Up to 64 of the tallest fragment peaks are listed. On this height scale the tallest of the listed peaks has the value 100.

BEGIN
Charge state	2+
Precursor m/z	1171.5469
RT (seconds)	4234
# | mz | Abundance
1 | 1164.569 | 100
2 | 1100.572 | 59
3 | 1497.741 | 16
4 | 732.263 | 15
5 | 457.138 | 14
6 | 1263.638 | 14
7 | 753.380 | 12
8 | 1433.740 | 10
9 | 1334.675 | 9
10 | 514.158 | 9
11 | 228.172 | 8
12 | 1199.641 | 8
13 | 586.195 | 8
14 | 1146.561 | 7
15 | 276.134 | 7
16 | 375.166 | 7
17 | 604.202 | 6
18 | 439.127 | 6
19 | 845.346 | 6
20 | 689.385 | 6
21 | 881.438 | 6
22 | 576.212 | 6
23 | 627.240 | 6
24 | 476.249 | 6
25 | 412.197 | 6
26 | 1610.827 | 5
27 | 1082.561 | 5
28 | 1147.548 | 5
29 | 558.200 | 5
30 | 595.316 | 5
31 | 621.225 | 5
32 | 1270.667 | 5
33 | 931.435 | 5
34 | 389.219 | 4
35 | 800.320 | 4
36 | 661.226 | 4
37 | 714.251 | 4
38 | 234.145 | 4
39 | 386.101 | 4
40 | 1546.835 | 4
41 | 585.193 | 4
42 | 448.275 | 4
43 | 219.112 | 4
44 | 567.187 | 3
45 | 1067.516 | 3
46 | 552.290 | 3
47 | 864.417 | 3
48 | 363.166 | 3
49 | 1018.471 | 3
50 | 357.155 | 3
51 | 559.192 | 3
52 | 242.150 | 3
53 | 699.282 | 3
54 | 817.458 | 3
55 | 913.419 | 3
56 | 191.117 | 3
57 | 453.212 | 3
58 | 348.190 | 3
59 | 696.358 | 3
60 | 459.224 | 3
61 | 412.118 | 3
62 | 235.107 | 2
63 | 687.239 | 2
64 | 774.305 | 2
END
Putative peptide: AFC(+47.98)SFQIYAVPWQGTM(+15.99)TLSK [fairly confident, 85%]
Elemental formula: C106H156N24O32S2
Mass error: +1.4 ppm
Cleavages seen: 15 of 19
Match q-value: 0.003
Order not fixed by the main ion series: A1-F2, C3-S4, T17-L18, S19-K20
Peak identities: y10 1164.569, y10-CH4SO 1100.572, y13 1497.741, b6 732.263, b4 457.138, y11 1263.638, y7 753.380, y13-CH4SO 1433.740, y12 1334.675, internal C(+47.98)SFQ 514.158, y11-CH4SO 1199.641, b5-H2O 586.195, y10-H2O 1146.561, internal FQ 276.134, b5 604.202, b4-H2O 439.127, b7 845.346, y7-CH4SO 689.385, y8 881.438, a5 576.212, internal SFQI 476.249, internal PWQ 412.197, y14 1610.827, y10-NH3 1147.548, y5 595.316, internal FQI 389.219, b6-H2O 714.251, y2 234.145, internal FC(+47.98)S 386.101, y4 448.275, b2 219.112, y9 1067.516, y8-NH3 864.417, internal SFQ 363.166, internal QI 242.150, a2 191.117, internal IYA 348.190, y6 696.358, internal SF 235.107

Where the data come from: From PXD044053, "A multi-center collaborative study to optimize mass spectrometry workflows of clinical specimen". Derived from Homo sapiens. Enzyme: trypsin. Fragmentation: HCD.